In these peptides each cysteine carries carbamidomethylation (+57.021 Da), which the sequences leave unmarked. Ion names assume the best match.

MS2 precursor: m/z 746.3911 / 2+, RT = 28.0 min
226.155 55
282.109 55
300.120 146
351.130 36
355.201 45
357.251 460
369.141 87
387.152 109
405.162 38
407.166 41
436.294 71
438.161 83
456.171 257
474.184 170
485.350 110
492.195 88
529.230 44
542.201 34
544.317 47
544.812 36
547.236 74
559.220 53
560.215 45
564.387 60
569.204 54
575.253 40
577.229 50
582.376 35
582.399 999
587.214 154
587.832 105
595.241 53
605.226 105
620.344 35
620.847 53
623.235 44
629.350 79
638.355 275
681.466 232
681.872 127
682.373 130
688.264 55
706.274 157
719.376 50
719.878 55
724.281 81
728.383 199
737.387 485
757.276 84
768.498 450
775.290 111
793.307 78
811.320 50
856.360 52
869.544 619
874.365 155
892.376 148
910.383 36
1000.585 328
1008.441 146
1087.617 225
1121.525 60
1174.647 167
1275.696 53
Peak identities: 357.251 y3; 485.350 y4; 582.399 y5; 681.466 y6; 768.498 y7; 869.544 y8; 1000.585 y9; 1087.617 y10; 544.317 y10^2; 1174.647 y11; 587.832 y11^2; 1275.696 y12; 638.355 y12^2; 681.872 y13^2; 405.162 b4; 492.195 b5; 623.235 b6; 724.281 b7; 811.320 b8; 910.383 b9; 629.350 y12-H2O^2; 300.120 b3-H2O; 387.152 b4-H2O; 474.184 b5-H2O; 605.226 b6-H2O; 706.274 b7-H2O; 793.307 b8-H2O; 892.376 b9-H2O; 595.241 a6; 737.387 precursor-H2O^2; 226.155 int. PK; 436.294 int. PKPL; 682.373 y13^2 13C
Suggested sequence: ESTSSMTSVPKPLK
Conf.: near certain, 99%
PTMs: none
Chemical formula: C63H110N16O23S
Monoisotopic mass: 1490.7650 Da
Explained intensity: 73%
Bonds covered: 11 of 13
Observed mass: 1490.768 Da

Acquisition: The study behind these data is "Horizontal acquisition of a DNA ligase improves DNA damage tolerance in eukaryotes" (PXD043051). Source organism: Adineta vaga. The sample: material: whole animal soluble protein extract. The peptides result from digestion with trypsin. Acquisition instrument: timsTOF Pro.